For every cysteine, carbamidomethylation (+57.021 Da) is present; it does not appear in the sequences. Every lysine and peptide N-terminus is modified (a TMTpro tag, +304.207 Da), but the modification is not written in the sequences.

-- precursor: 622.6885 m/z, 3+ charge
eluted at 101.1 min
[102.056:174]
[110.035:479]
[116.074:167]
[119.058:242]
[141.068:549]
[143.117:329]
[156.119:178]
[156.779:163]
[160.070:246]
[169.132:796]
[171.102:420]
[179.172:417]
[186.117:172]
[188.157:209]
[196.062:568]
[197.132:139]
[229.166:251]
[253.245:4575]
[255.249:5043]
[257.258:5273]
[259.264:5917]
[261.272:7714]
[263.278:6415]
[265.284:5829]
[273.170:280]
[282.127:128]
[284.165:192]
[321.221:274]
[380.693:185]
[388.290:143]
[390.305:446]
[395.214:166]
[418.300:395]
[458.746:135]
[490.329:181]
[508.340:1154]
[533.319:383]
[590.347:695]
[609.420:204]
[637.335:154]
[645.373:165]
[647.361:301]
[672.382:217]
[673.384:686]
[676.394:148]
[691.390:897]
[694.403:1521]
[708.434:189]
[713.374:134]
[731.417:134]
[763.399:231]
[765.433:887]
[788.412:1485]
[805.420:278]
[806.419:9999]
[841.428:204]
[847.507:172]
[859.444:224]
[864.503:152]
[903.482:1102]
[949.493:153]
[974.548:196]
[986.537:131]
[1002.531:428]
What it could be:
* LDGTDPVVAADGK (prob. 0.99)
PTMs: only the fixed ones
Chemical formula: C69[13C]14H138N16[15N]4O27
Calculated monoisotopic mass: 1865.0391 Da
Matched intensity: 29%
Bond coverage: 10 of 12
Measured neutral mass: 1865.044 Da
Peak assignments: 390.31 (a1) | 418.30 (b1) | 490.33 (y2-H2O) | 508.34 (y2) | 533.32 (b2) | 590.35 (b3) | 673.38 (b4-H2O) | 676.39 (y4-H2O) | 691.39 (b4) | 694.40 (y4) | 765.43 (y5) | 788.41 (b5-H2O) | 806.42 (b5) | 864.50 (y6) | 903.48 (b6) | 974.55 (a7) | 1002.53 (b7)

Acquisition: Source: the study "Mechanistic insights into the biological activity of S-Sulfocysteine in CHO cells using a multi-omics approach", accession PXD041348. Origin (species): Cricetulus griseus. Experimental condition: run type: fraction series; strain: CHO-K1 GS; material: cells; extract: tryptic peptides, high pH reversed-phase fraction; fraction: fraction 1. The proteins had been digested by trypsin. The mass spectrometer used for acquisition was timsTOF Pro.